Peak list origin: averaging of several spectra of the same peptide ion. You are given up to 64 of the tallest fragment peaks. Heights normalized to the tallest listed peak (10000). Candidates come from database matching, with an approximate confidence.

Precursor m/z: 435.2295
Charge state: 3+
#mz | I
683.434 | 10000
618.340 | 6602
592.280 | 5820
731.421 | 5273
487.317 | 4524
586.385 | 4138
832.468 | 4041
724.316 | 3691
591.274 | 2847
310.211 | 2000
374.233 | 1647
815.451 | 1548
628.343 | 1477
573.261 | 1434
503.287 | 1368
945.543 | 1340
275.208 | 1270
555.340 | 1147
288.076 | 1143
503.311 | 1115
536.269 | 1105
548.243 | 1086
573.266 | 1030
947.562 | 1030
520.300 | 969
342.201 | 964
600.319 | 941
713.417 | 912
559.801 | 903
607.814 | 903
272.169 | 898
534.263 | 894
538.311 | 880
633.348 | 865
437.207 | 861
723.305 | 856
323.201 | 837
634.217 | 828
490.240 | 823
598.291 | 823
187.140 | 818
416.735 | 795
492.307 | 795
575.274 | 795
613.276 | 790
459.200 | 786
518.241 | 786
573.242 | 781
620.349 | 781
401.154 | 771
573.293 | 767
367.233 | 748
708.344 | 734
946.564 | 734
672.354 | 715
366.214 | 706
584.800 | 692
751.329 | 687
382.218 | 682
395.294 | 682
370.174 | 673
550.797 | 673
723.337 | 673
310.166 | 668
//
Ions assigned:
y2 275.208
y4 503.311
y5 618.340
y6 731.421
y6++ 366.214
y7 832.468
y7++ 416.735
y8 945.543
b6 573.242
y5-H2O 600.319
y6-H2O 713.417
y7-NH3 815.451
y10-NH3++ 550.797
y11-H2O++ 607.814
int DGD 288.076
int TIDE 459.200
ID: ADGDLTIDEVKK 0.99
PTMs: none
Formula: C55H94N14O22
Calculated mass: 1302.6667 Da
Share of listed intensity explained: 29%
Cleavages seen: 6 of 11

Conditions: Source organism: Zea mays. The peptide ions were fragmented by CID.